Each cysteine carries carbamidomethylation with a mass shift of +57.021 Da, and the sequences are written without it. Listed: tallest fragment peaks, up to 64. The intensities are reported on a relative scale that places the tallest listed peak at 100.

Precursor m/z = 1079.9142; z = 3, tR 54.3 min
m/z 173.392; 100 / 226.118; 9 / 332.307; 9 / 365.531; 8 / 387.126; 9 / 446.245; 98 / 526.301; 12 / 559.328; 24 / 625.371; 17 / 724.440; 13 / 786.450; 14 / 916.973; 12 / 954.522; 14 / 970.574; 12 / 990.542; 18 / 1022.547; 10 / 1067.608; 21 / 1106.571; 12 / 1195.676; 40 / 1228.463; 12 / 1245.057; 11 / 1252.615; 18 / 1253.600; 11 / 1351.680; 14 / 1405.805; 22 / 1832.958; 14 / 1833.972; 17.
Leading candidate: GLGAQVVVTEIQPLPALEAVM[Oxidation]DGFQVLPMAK [90%]
Modified residues: oxidation on M21
Formula: C146H241N35O43S2
Calculated monoisotopic mass: 3236.7189 Da
Precursor error: +0.6 ppm
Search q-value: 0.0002
Source protein: Adenosylhomocysteinase (ahcY, A0A0D8FXT6)
Organism: Ferrimicrobium acidiphilum
Observed mass: 3236.721 Da
Peak identities:
  226.118 internal QP
  446.245 y4
  526.301 b6
  559.328 y5
  625.371 b7
  724.440 b8
  786.450 y7
  916.973 y17++
  954.522 b10
  990.542 y9
  1067.608 b11
  1195.676 b12
  1252.615 y11
  1351.680 y12
  1405.805 b14
  1832.958 y17
  1833.972 y17 isotope

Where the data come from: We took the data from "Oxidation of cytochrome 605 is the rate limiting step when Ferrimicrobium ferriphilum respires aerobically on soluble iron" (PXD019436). Organism(s): Ferrimicrobium acidiphilum DSM 19497. Sample details: run type: fraction series; strain: DSM 19497; material: cells; fraction: basic reverse phase fraction 03. Digestion enzyme: trypsin. Spectra were acquired by HCD fragmentation; the instrument was Orbitrap Fusion.